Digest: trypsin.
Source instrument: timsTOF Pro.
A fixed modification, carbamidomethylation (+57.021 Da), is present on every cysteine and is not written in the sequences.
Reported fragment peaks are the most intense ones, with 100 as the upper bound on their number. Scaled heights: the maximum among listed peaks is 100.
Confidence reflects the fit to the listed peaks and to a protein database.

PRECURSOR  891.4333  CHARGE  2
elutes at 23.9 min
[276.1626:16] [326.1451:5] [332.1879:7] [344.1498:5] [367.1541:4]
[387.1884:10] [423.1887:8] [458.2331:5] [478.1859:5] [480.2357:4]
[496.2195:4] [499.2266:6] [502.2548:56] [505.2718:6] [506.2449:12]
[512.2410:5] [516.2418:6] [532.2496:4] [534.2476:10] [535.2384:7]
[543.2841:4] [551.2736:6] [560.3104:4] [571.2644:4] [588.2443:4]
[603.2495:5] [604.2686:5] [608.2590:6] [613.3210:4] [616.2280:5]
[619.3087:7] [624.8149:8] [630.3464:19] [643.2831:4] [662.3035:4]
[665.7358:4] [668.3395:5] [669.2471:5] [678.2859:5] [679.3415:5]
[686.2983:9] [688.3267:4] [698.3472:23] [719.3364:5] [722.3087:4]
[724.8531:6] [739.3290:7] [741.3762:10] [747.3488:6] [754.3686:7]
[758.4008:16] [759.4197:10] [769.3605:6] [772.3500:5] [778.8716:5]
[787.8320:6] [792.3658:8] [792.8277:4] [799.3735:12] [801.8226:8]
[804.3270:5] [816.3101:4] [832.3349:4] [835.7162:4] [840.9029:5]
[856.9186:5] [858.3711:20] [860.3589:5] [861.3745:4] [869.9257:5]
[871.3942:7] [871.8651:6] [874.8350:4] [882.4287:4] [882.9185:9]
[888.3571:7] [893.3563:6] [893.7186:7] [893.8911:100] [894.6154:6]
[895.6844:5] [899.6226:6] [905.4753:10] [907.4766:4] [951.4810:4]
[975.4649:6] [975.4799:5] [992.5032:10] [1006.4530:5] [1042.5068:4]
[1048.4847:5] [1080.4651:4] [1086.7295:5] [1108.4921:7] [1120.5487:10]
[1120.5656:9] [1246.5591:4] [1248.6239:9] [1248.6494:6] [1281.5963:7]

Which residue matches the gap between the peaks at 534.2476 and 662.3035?
The interval measures 128.0559 and matches glutamine (Q), residue mass 128.0586.

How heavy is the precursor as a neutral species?
(m/z − 1.00728) × 2 = 1780.852 Da.

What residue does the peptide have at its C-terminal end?
The residue is arginine (R).

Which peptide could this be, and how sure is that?
  AISDFQQSFQKPETR | 0.99

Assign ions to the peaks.
y2 276.1626
y4 502.2548
y5 630.3464
y6 758.4008
y7 905.4753
y8 992.5032
y9 1120.5656
y10 1248.6239
y10^2 624.8149
y11^2 698.3472
y13^2 799.3735
b4 387.1884
b5 534.2476
b6 662.3035
y5-NH3 613.3210
y6-NH3 741.3762
y8-NH3 975.4799
y12-NH3^2 747.3488
b5-H2O 516.2418
b7-H2O 772.3500
b8-NH3 860.3589
b9-H2O 1006.4530
precursor-H2O^2 882.4287
precursor-NH3^2 882.9185
internal QQS 344.1498
internal SDFQ 478.1859

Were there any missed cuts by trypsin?
There are none.

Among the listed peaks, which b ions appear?
b4, b5 and b6.